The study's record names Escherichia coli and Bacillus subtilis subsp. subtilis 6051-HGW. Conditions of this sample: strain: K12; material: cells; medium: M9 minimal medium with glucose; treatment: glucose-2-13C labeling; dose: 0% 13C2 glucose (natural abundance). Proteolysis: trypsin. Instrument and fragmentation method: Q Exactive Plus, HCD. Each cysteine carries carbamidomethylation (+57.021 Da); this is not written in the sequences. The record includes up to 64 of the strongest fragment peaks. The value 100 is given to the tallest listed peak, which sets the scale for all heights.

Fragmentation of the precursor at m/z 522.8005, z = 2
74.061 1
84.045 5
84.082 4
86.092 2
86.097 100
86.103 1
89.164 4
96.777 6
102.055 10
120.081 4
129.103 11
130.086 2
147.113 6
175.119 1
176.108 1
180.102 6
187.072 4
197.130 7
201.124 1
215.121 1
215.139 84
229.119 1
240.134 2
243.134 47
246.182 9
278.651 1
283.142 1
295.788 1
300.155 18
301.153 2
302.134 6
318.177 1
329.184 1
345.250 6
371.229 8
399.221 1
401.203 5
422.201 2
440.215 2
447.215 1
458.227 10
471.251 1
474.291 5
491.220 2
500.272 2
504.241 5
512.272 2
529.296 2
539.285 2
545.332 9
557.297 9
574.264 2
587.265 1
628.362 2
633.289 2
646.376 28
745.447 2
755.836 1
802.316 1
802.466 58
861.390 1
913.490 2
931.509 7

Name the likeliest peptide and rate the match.
LEGVTAEVVK [very strong]

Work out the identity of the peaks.
74.061 [immonium T], 84.045 [immonium E-18], 84.082 [immonium K-17], 86.097 [immonium L/I], 102.055 [immonium E], 129.103 [y1-18], 130.086 [y1-17], 147.113 [y1], 187.072 [int EG], 201.124 [int VT], 215.139 [a2], 229.119 [int EV], 243.134 [b2], 246.182 [y2], 300.155 [b3], 302.134 [int TAE], 329.184 [int GVTA], 345.250 [y3], 371.229 [a4], 399.221 [b4], 401.203 [int VTAE], 474.291 [y4], 500.272 [b5], 545.332 [y5], 628.362 [y6-18], 646.376 [y6], 745.447 [y7], 802.466 [y8], 913.490 [y9-18], 931.509 [y9]

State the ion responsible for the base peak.
m/z: 86.097 | Ion: immonium L/I | Description: the immonium ion of leucine or isoleucine

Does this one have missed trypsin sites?
No, none.